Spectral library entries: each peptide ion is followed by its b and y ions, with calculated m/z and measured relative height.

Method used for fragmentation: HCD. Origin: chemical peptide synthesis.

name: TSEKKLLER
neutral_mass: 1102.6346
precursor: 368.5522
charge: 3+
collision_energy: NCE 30
mz_array: [175.119,189.087,209.126,265.668,304.162,329.716,393.763,417.246,458.285,501.801,530.330,658.425,786.520]
intensity_array: [0.390,0.320,0.080,0.040,0.410,0.110,0.550,0.910,0.250,0.970,1.000,0.830,0.170]
ion: ["y1","b2","y3^2","y4^2","y2","y5^2","y6^2","y3","y7^2","y8^2","y4","y5","y6"]

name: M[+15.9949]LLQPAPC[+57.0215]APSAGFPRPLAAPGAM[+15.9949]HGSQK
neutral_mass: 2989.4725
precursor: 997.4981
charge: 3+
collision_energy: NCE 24
mz_array: [261.127,374.211,502.269,670.359,767.412,928.431,948.481,960.995,997.007,1032.526,1161.068,1196.586,1245.112,1309.142,1365.684]
intensity_array: [0.188,0.250,0.262,0.062,0.025,0.012,0.012,0.012,0.075,0.025,0.325,0.050,1.000,0.062,0.025]
ion: ["b2","b3","b4","b6","b7","y9","y19^2","b18^2","y20^2","y21^2","y23^2","y24^2","y25^2","y26^2","y27^2"]

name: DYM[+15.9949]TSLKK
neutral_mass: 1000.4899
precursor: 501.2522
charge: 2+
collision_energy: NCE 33
mz_array: [147.113,275.208,279.098,362.207,388.292,426.133,443.739,475.324,527.181,576.372,723.407,886.470]
intensity_array: [0.897,0.557,0.423,0.165,0.206,0.268,0.361,0.361,0.041,0.990,1.000,0.031]
ion: ["y1","y2","b2","y6^2","y3","b3","y7^2","y4","b4","y5","y6","y7"]

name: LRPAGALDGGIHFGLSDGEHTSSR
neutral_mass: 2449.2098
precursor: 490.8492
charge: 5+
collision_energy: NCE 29
mz_array: [175.119,262.151,270.192,283.674,294.148,340.216,349.183,387.180,397.730,438.282,444.694,450.231,477.220,488.210,495.304,514.915,533.922,544.752,552.929,566.341,573.263,587.290,591.271,628.966,646.797,679.425,715.326,716.332,771.868,773.354,828.890,886.403,888.381,975.413,1145.518]
intensity_array: [0.030,0.010,0.050,0.070,0.110,0.040,0.060,0.170,0.030,0.030,0.030,0.140,0.160,0.070,0.260,0.020,0.050,0.020,0.340,1.000,0.130,0.090,0.840,0.150,0.150,0.040,0.140,0.060,0.020,0.040,0.020,0.020,0.030,0.040,0.020]
ion: ["y1","y2","b2","b6^2","y5^2","b7^2","y3","y7^2","b8^2","b4","y8^2","y4","y13^3","y9^2","b5","y14^3","y15^3","y10^2","y16^3","b6","y11^2","y5","y17^3","y18^3","y12^2","b7","y13^2","y6","y14^2","y7","y16^2","y17^2","y8","y9","y11"]

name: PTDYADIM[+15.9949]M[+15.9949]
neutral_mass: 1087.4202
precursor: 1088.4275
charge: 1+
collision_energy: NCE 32
mz_array: [166.053,199.108,313.089,314.135,426.173,477.198,541.200,548.235,612.237,663.262,776.346,923.382]
intensity_array: [0.170,0.210,0.500,0.510,0.100,0.300,0.030,0.300,0.020,1.000,0.150,0.020]
ion: ["y1","b2","y2","b3","y3","b4","y4","b5","y5","b6","b7","b8"]

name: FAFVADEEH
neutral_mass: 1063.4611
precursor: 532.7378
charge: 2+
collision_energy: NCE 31
mz_array: [156.077,219.113,285.119,350.151,366.181,414.162,423.685,459.204,465.250,529.189,600.226,699.294,846.363,917.400]
intensity_array: [0.510,0.780,0.180,0.020,0.340,0.130,0.060,0.020,0.030,0.240,1.000,0.480,0.510,0.130]
ion: ["y1","b2","y2","y6^2","b3","y3","y7^2","y8^2","b4","y4","y5","y6","y7","y8"]

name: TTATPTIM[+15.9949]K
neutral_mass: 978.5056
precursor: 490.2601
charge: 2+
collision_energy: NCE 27
mz_array: [147.113,203.103,274.140,294.148,303.170,353.694,375.187,389.212,407.232,439.736,508.280,605.333,706.380,777.417,878.465]
intensity_array: [0.040,0.630,0.120,0.120,0.140,0.050,0.150,0.020,0.040,0.030,0.040,1.000,0.390,0.910,0.050]
ion: ["y1","b2","b3","y2","y5^2","y6^2","b4","y7^2","y3","y8^2","y4","y5","y6","y7","y8"]

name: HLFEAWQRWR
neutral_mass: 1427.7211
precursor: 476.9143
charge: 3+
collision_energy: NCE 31
mz_array: [175.119,251.150,361.198,398.219,451.741,516.262,527.261,534.772,589.796,598.298,646.338]
intensity_array: [0.190,0.240,0.030,0.020,0.170,0.080,0.030,0.010,1.000,0.050,0.810]
ion: ["y1","b2","y2","b3","y6^2","y7^2","b4","b8^2","y8^2","b5","y9^2"]